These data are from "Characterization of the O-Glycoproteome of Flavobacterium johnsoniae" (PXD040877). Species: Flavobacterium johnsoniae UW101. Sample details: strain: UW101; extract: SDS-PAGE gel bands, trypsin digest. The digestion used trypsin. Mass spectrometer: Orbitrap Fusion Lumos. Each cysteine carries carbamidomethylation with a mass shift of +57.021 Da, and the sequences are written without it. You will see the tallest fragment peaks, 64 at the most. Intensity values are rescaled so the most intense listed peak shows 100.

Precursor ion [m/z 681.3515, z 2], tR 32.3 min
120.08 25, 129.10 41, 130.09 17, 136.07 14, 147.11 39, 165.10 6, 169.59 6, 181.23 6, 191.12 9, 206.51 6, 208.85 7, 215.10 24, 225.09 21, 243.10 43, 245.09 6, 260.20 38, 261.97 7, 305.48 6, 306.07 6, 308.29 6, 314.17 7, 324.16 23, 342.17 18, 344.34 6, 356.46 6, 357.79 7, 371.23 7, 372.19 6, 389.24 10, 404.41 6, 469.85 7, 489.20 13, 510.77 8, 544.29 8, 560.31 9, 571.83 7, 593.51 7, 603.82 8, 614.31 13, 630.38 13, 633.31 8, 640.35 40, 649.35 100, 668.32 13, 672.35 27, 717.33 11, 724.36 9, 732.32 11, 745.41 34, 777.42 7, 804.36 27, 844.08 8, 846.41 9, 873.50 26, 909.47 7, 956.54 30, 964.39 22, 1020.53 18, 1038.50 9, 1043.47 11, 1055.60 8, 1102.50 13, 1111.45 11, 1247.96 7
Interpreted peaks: 147.11 [y1], 260.20 [y2], 389.24 [y3], 630.38 [y5], 745.41 [y6], 873.50 [y7], 1020.53 [y8], 510.77 [y8^2], 560.31 [y9^2], 603.82 [y10^2], 243.10 [b2], 342.17 [b3], 489.20 [b4], 732.32 [b6], 1102.50 [b9], 129.10 [y1-H2O], 130.09 [y1-NH3], 371.23 [y3-H2O], 956.54 [y8-CH4SO], 1055.60 [y9-CH4SO], 571.83 [y10-CH4SO^2], 225.09 [b2-H2O], 324.16 [b3-H2O], 668.32 [b6-CH4SO], 909.47 [b8-CH4SO], 1038.50 [b9-CH4SO], 215.10 [a2], 314.17 [a3], 649.35 [p-CH4SO^2], 672.35 [p-H2O^2]
First choice: [+26.0157]-ESVM[+15.9949]KDLQELK (good)
Modified residues: an acetaldehyde adduct on the N-terminus and oxidation on M4
Calculated monoisotopic mass: 1360.6908 Da
Precursor error: -1.7 ppm
Intensity explained: 65%
Bonds covered: 9 of 10
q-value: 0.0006
Protein: Chromosome partitioning protein ParA (Fjoh_4571, A5FB50)
Protein positions: 52-62
Precursor neutral mass: 1360.688 Da
Residues whose order the peaks leave open: L7-Q8